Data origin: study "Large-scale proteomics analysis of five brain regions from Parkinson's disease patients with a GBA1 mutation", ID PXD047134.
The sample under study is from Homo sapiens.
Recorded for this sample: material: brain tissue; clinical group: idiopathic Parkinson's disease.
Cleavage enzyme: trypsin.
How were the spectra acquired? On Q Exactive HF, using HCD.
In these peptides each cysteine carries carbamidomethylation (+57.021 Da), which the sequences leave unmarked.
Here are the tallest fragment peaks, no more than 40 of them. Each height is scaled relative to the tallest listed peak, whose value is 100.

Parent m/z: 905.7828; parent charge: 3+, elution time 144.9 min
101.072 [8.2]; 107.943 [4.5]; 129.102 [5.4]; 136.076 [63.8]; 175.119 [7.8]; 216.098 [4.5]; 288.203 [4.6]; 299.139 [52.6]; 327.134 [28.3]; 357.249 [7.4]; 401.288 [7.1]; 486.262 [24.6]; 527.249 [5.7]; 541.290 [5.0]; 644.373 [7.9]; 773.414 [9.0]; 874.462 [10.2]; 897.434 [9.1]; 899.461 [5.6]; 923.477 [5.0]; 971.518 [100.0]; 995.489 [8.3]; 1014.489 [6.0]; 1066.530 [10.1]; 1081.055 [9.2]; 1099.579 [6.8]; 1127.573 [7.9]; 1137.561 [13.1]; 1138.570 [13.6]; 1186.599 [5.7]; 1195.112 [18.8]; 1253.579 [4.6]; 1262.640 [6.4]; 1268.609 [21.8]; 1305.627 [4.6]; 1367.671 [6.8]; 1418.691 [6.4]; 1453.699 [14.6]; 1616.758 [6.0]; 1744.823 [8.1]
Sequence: YYLDSLDRIGAADYQPTEQDILR
How sure: 99%
Modified residues: none; Formula: C120H183N31O41; Monoisotopic mass: 2714.3188 Da; Error: +2.9 ppm; Explained intensity: 76%; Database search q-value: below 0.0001; Taxon: Homo sapiens; Precursor neutral mass: 2714.327 Da
Fragment ions:
  101.072 Q immonium
  136.076 Y immonium
  175.119 y1+
  288.203 y2+
  299.139 a2+
  327.134 b2+
  401.288 y3+
  486.262 y8++
  541.290 y9-H2O++
  644.373 y5+
  773.414 y6+
  874.462 y7+
  923.477 y16++
  971.518 y8+
  1081.055 y19++
  1099.579 y9+
  1138.570 y20++
  1186.599 y21-NH3++
  1195.112 y21++
  1262.640 y10+
  1453.699 b13+
  1616.758 b14+
  1744.823 b15+
Probably co-isolated: QSTQVMAASMSAFDPLK/2 at m/z 906.44, with b2+ 216.098, y3+ 357.249, y9+ 995.489, y10+ 1066.530, y11+ 1137.561, y12+ 1268.609, y13+ 1367.671